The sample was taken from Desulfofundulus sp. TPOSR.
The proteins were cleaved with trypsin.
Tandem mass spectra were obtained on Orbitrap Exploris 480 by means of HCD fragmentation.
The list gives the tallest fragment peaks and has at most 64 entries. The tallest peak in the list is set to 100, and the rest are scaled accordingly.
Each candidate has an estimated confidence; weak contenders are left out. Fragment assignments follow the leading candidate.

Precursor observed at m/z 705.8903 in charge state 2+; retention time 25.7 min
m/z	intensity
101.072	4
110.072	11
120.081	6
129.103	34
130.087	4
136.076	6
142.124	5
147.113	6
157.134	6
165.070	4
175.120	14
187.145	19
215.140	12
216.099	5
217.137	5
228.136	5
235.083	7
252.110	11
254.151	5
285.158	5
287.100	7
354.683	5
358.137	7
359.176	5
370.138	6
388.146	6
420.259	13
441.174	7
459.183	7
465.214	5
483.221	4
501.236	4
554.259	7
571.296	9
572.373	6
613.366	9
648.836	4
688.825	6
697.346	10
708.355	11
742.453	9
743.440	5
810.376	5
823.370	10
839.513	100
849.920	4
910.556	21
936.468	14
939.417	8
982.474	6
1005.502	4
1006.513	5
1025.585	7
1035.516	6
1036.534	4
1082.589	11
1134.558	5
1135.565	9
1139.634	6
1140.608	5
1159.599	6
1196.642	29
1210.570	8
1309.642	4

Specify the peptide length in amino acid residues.
15 residues.

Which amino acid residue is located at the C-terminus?
Arginine (R).

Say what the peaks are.
175.120 (y1), 742.453 (y7), 839.513 (y8), 420.259 (y8²⁺), 910.556 (y9), 1025.585 (y10), 1082.589 (y11), 1139.634 (y12), 1196.642 (y13), 215.140 (b2), 501.236 (b6), 254.151 (b3-H2O), 483.221 (b6-H2O), 554.259 (b7-H2O), 1006.513 (b12-H2O), 187.145 (a2), 216.099 (internal-TGG), 228.136 (internal-LN), 285.158 (internal-GLN), 287.100 (internal-GGGD)

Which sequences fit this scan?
{"LTGGGDAPGLNAVIR": "near certain"}

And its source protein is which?
ATP-dependent 6-phosphofructokinase (pfkA, A0A6N7IQV0, Desulfofundulus thermobenzoicus), residues 18 to 32 (other genes whose proteins hold it: 1).

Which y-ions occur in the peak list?
y1, y7, y8, y9, y10, y11, y12 and y13.

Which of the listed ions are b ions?
b2 and b6.